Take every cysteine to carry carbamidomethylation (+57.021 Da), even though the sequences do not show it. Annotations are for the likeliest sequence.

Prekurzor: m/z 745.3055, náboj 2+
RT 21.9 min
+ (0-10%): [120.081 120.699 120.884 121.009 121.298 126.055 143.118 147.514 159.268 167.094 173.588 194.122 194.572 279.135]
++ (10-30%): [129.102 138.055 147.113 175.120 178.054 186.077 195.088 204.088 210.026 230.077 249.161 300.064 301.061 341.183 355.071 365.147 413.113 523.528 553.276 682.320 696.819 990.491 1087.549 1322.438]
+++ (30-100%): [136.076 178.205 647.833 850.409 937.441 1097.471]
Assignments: 175.120 [y_1+] | 553.276 [y_5+] | 682.320 [y_6+] | 850.409 [y_8+] | 937.441 [y_9+] | 1097.471 [y_10+] | 230.077 [b_3+] | 120.081 [imm F] | 136.076 [imm Y]
Leading candidate: DGGYCSPAEGFSSR
Confidence: secure, 99%
Chemical formula: C61H88N18O24S
Share of listed intensity explained: 44%
Bond coverage: 7 of 13
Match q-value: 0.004
Specificity: one end was not made by the enzyme
Residues whose order the peaks leave open: D1-G3, P7-A8, G10-S13

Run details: Source organism: Homo sapiens. Anti-FLAG immunoprecipitation of SETD5, SDS-PAGE band excision, in-gel tryptic digestion; nanoLC C18 on an Orbitrap Fusion Lumos with HCD and oxonium-ion-triggered EThcD, data-dependent acquisition. Sample conditions: material: cells; genotype: overexpression of Flag-tagged SETD5 and OGT; treatment: Thiamet-G (OGA inhibitor); extract: anti-FLAG immunoprecipitation, SETD5 gel band in-gel tryptic digest. The protease used was trypsin. Mass spectrometer: Orbitrap Fusion Lumos. Fragmentation method: HCD.